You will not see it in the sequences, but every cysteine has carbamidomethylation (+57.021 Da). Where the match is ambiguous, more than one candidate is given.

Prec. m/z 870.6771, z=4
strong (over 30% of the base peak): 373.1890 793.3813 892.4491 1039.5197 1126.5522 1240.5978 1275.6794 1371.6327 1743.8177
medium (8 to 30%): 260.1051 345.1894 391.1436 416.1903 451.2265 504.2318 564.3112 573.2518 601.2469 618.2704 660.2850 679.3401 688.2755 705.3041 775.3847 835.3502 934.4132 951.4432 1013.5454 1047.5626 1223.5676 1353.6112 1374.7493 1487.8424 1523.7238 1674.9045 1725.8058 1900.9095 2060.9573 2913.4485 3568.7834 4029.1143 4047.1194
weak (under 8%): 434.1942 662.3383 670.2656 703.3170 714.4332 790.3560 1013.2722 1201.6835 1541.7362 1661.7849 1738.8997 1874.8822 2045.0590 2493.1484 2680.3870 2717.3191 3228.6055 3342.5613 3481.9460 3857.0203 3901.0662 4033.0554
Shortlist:
  AAM[+15.9949]FPLQVLGFEVDAVNSVQFSNHTGYAHWK: about even, 60%
Observed mass: 3478.679 Da
Fragment matches: b4-CH4SO = 373.1890, b7 = 775.3847, y14 = 1661.7849, y16 = 1874.8822, y18 = 2060.9573, y22 = 2493.1484

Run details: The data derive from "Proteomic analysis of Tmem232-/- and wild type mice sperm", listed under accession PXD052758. Sample organism: Mus musculus. Sample details: material: sperm from caudal epididymis; time: 8 weeks old; multiplexed genotypes: Tmem232 knockout and wild type. Protein cleavage by trypsin. The experiment used timsTOF Pro as its mass spectrometer. Fragment m/z values are singly charged equivalents where a charge could be assigned, and as recorded otherwise.